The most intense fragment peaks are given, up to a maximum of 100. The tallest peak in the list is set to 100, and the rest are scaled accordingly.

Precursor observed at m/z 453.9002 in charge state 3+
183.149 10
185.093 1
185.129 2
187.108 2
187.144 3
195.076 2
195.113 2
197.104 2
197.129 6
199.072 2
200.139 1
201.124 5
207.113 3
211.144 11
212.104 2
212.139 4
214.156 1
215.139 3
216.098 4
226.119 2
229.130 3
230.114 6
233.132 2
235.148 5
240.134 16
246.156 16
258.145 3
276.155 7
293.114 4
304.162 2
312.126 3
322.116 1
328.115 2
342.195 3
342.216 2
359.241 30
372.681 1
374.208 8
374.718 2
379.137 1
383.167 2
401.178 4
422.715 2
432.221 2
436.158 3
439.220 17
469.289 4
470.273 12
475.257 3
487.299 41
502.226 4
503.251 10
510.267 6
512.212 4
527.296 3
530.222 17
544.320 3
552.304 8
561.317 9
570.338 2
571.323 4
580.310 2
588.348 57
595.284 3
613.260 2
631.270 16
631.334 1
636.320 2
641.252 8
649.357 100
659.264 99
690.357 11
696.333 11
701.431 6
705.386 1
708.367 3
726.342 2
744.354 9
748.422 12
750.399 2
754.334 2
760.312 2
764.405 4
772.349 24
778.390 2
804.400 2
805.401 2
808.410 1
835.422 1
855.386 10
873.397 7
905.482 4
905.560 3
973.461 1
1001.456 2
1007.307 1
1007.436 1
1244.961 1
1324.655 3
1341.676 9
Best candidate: ERDEEITQLAR [almost certain, 99%]
Modifications: none; Molecular formula: C55H94N18O22; Share of listed intensity explained: 53%; Backbone bonds with an ion: 7 of 10; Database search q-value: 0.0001
Peak labels:
m/z 185.129: internal LA
m/z 187.144: internal IT-CO
m/z 197.129: internal IT-H2O
m/z 212.104: internal TQ-H2O
m/z 215.139: internal IT
m/z 229.130: y2-NH3
m/z 230.114: internal TQ
m/z 246.156: y2
m/z 342.216: y3-NH3
m/z 359.241: y3
m/z 383.167: b3-H2O
m/z 401.178: b3
m/z 469.289: y4-H2O
m/z 470.273: y4-NH3
m/z 487.299: y4
m/z 502.226: a4
m/z 512.212: b4-H2O
m/z 530.222: b4
m/z 570.338: y5-H2O
m/z 571.323: y5-NH3
m/z 588.348: y5
m/z 631.270: a5
m/z 641.252: b5-H2O
m/z 659.264: b5
m/z 701.431: y6
m/z 744.354: a6
m/z 754.334: b6-H2O
m/z 772.349: b6
m/z 855.386: b7-H2O
m/z 873.397: b7
m/z 973.461: a8
m/z 1001.456: b8

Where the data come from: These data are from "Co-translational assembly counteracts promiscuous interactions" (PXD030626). The analysed material came from Saccharomyces cerevisiae. Sample conditions: material: affinity pull-down eluate. The protein sample was treated with trypsin for digestion. Spectrometer: Orbitrap Fusion Lumos. Multiply charged fragments may be listed at their singly charged m/z, since the data were charge-deconvoluted.